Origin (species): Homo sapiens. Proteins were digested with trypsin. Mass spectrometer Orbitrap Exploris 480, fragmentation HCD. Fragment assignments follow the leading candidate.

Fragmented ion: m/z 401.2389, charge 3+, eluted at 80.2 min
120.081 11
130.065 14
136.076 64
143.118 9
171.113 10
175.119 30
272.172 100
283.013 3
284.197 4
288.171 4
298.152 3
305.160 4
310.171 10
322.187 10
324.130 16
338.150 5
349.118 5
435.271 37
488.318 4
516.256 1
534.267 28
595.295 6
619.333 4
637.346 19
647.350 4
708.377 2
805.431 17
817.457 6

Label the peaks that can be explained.
y1 +R at 175.12; y2 +P at 272.17; y5 +HAD at 595.30; y5^2+ at 298.15; y6 +I at 708.38; y7 +P at 805.43; b2 +LG at 171.11; b3 +L at 284.20; a2 at 143.12; int(IHA) at 322.19; int(HAD) at 324.13; int(PIHAD) at 534.27

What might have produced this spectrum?
LGLIPIHADPR (99%)

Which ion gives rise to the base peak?
The signal at m/z 272.172 corresponds to y2, namely the last 2 residues (PR), charge 1+.

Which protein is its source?
DNA-directed RNA polymerases I and III subunit RPAC1 (POLR1C, O15160), residues 110 to 120.